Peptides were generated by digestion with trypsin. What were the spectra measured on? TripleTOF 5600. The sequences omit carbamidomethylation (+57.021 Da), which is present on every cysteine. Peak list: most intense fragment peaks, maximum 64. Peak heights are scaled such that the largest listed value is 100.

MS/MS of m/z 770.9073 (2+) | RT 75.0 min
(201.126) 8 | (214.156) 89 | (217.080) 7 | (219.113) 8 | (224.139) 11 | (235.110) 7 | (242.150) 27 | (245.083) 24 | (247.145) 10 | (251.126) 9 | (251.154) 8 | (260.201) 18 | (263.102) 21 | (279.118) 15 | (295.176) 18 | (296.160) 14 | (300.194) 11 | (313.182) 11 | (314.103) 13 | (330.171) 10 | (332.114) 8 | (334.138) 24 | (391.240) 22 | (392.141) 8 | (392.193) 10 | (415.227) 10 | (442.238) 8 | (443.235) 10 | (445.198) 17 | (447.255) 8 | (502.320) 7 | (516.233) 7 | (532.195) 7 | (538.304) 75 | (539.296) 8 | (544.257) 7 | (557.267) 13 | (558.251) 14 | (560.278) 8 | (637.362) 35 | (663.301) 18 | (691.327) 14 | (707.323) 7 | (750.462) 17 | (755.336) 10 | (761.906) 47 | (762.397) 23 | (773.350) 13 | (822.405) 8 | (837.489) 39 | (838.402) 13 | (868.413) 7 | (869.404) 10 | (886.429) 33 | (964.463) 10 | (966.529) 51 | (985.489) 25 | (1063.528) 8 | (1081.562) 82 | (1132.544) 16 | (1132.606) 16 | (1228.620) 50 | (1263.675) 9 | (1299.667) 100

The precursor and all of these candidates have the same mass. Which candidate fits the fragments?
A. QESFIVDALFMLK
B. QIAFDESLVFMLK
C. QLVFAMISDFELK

Option B: QIAFDESLVFMLK.

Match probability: 99%
Interpreted peaks: 260.201 is y2, 391.240 is y3, 538.304 is y4, 637.362 is y5, 750.462 is y6, 837.489 is y7, 966.529 is y8, 1081.562 is y9, 1228.620 is y10, 1299.667 is y11, 242.150 is b2, 313.182 is b3, 224.139 is b2-H2O, 295.176 is b3-H2O, 296.160 is b3-NH3, 442.238 is b4-H2O, 443.235 is b4-NH3, 557.267 is b5-H2O, 558.251 is b5-NH3, 773.350 is b7-H2O, 886.429 is b8-H2O, 985.489 is b9-H2O, 214.156 is a2, 761.906 is parent-H2O^2, 762.397 is parent-NH3^2, 217.080 is int. ES, 219.113 is int. AF, 235.110 is int. FD-CO, 247.145 is int. VF, 263.102 is int. FD, 279.118 is int. FM, 300.194 is int. SLV, 334.138 is int. AFD